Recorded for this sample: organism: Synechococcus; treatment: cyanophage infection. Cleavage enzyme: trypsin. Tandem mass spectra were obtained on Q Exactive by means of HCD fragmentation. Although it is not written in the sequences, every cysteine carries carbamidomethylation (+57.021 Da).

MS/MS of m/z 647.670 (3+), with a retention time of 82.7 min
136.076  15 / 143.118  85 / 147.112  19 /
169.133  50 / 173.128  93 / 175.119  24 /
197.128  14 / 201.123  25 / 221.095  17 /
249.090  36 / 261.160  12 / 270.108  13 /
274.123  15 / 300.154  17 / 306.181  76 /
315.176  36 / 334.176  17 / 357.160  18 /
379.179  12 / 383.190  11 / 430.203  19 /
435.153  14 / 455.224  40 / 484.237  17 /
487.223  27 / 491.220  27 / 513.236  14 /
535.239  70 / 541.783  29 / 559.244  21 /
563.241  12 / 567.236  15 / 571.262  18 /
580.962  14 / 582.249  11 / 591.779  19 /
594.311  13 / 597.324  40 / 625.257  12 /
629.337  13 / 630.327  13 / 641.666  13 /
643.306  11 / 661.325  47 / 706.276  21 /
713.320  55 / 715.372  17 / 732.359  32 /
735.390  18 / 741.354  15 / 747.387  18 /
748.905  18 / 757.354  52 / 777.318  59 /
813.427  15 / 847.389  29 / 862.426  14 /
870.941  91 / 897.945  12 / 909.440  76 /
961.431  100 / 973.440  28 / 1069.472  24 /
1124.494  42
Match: SIDEHIQKDKTDIEAAK
Probability: 0.90
Not ruled out: none found
Elemental formula: C82H137N23O31
Calculated monoisotopic mass: 1939.9851 Da
Cleavages seen: 7 of 16
Neutral mass: 1939.988 Da
Fragment annotation: 147.112 = y1, 747.387 = y7, 748.905 = y13^2, 813.427 = y14^2, 870.941 = y15^2, 580.962 = y15^3, 201.123 = b2, 582.249 = b5, 862.426 = b15^2, 897.945 = b16^2, 173.128 = a2, 641.666 = parent-18^3